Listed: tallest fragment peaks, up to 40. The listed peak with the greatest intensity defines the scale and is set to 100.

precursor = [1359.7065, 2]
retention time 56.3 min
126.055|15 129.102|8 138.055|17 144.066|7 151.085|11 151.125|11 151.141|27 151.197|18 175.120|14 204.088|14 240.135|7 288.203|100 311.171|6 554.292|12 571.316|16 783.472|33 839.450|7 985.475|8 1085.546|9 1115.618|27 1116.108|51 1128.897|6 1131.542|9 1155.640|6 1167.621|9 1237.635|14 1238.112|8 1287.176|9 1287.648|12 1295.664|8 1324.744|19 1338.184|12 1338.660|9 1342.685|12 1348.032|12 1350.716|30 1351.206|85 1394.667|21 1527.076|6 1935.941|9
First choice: EMLDSLGYRTLDELIADIVPADIR, 90%
Modifications: none | Chemical formula: C119H196N30O40S | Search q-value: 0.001 | Protein match: Glycine dehydrogenase (decarboxylating) (gcvP, B2UNH4) | Protein positions: 21-44 | Species: Akkermansia muciniphila
Interpreted peaks: y(1) 175.120, y(2) 288.203, y(5) 571.316, y(7) 783.472, y(12) 1324.744, y(20)^2 1115.618, b(12) 1394.667, b(17) 1935.941, y(5)-NH3 554.292, prec-H2O^2 1350.716, prec-NH3^2 1351.206

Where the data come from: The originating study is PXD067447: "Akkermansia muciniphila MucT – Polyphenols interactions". This one is from Akkermansia muciniphila ATCC BAA-835. The protease used was trypsin. Instrument: Orbitrap Exploris 480 (fragmentation by HCD).